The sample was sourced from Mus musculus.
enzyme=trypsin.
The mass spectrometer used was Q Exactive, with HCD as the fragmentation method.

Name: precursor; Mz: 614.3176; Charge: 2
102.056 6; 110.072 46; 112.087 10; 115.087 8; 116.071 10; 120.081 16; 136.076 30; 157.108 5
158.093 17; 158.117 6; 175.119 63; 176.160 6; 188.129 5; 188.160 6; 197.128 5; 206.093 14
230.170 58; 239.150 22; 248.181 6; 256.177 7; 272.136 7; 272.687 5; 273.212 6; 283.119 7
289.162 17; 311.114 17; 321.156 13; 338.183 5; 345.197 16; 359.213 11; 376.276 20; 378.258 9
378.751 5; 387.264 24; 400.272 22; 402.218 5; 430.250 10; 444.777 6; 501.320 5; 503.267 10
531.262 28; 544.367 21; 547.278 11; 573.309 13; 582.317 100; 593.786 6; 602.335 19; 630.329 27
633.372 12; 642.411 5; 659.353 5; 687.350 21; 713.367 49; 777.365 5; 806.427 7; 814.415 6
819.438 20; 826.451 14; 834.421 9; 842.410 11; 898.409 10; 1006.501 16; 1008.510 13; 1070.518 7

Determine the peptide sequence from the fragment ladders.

With m/z 614.3176 and charge 2+, the precursor has a neutral mass of 1226.621 Da.

b-ion series, N-terminus onward, starting at 1.007 (a proton):
b1 345.197: +344.190 = D with the terminal +229.16
b2 402.218: +57.021 = G
b3 531.262: +129.044 = E
b4 630.329: +99.067 = V
b5 777.365: +147.036 = M(+15.99)
Whole peptide (MH+, less water) minus the last b ion: 432.25 = an open gap

These singly charged ions give only part of the sequence: [TMT6plex]-DGEVM[Oxidation][432.25].

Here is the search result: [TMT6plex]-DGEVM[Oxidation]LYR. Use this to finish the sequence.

Gap 432.25 -> LYR (432.249)
The peptide's calculated mass is 1226.617 Da.

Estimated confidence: firm
What each peak is:
| m/z | ion |
|---|---|
| 175.12 | y1 |
| 338.18 | y2 |
| 345.20 | b1 |
| 402.22 | b2 |
| 531.26 | b3 |
| 630.33 | b4 |
| 777.37 | b5 |
| 157.11 | y1-18 |
| 158.09 | y1-17 |
| 321.16 | y2-17 |
| 633.37 | y5-64 |
| 819.44 | y7-64 |
| 713.37 | b5-64 |
| 826.45 | b6-64 |
| 503.27 | a3 |
| 602.34 | a4 |
| 582.32 | precursor-64(2+) |
| 102.06 | imm(E) |
| 112.09 | imm(R-17) |
| 136.08 | imm(Y) |
| 230.17 | whole tag |